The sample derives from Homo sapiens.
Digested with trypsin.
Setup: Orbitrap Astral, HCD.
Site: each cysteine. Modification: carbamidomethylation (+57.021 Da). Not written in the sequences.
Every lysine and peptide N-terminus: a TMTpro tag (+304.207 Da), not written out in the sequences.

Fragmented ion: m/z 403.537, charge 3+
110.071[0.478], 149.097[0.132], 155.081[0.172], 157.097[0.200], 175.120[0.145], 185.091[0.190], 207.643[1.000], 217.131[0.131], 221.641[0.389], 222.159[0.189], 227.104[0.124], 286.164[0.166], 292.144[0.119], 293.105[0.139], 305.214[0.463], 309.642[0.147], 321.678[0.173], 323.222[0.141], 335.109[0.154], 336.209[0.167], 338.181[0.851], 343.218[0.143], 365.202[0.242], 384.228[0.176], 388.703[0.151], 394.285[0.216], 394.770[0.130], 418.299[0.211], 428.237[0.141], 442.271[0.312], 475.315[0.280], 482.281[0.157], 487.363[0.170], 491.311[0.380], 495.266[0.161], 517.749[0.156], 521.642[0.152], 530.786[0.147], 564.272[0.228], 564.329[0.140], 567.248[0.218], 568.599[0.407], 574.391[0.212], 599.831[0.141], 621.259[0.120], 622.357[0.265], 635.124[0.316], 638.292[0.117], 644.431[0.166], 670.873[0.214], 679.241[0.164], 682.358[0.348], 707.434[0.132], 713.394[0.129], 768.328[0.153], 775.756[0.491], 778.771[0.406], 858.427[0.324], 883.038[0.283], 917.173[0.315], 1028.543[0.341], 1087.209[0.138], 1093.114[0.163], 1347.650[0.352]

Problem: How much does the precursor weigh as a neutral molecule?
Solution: Taking the proton mass 1.00728 off the m/z and then multiplying by 3 gives 1207.589 Da.

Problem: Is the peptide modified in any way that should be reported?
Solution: No, none.

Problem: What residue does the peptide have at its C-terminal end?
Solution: R = arginine.

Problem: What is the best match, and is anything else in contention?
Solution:
1. HEANDYR, 99%

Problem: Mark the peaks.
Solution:
| m/z | ion |
|---|---|
| 175.120 | y1 |
| 338.181 | y2 |
| 227.104 | y3^2 |
| 567.248 | y4 |
| 638.292 | y5 |
| 442.271 | b1 |
| 221.641 | b1^2 |
| 286.164 | b2^2 |
| 321.678 | b3^2 |
| 517.749 | b6^2 |
| 621.259 | y5-NH3 |
| 110.071 | Imm-H |
| 305.214 | intact tag |

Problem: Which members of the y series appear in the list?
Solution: y1, y2, y3, y4 and y5.

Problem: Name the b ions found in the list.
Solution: b1, b2, b3 and b6.

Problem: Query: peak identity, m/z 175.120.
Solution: m/z 175.120 = y1; the last residue (R), charge 1+.